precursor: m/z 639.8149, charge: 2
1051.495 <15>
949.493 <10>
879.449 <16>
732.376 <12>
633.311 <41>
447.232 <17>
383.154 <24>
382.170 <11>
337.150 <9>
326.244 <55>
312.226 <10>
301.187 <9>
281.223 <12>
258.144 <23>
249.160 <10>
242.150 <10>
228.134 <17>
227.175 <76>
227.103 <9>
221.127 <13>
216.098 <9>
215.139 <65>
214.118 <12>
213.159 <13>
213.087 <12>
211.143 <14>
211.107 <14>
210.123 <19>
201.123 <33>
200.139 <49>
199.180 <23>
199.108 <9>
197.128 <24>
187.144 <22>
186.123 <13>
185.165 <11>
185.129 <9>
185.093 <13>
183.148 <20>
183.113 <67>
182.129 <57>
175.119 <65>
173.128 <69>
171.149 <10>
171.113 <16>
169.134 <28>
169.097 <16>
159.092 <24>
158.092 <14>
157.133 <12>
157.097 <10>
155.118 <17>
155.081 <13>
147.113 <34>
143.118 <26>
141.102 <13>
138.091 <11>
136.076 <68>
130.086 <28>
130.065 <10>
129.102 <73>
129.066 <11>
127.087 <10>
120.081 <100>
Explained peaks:
y1 +R: 175.12
y4 +SNA: 447.23
y5 +W: 633.31
y6 +V: 732.38
y7 +F: 879.45
y9 +GD: 1051.50
b2 +QV: 228.13
y1-NH3: 158.09
b2-H2O: 210.12
b2-NH3: 211.11
b4-H2O: 382.17
b4-NH3: 383.15
a2: 200.14
F immonium: 120.08
W immonium: 159.09
Peptide matches:
#1 QVGDFVWSNAR [near certain]
Modified residues: none
Calculated mass: 1277.6153 Da
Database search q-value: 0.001
Precursor neutral mass: 1277.615 Da
Order not fixed by the main ion series: Q1-V2, G3-D4, S8-A10

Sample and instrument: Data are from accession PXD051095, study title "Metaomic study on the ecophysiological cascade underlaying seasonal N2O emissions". Long-term metaproteomics, resolved with metagenomes, was combined with ex situ kinetic tests to study the ecophysiology of a nitrous oxide (N2O)-emitting wastewater treatment plant community across seasons. The aim was to find the environmental and operational triggers of nitrification imbalance that lead to N2O emissions. Runs are activated sludge biomass samples collected over time. Sample details: organism: wastewater treatment plant microbial community; extract: total protein, tryptic peptides. The proteins had been digested by trypsin. MS2 spectra: HCD, acquired on Q Exactive Plus.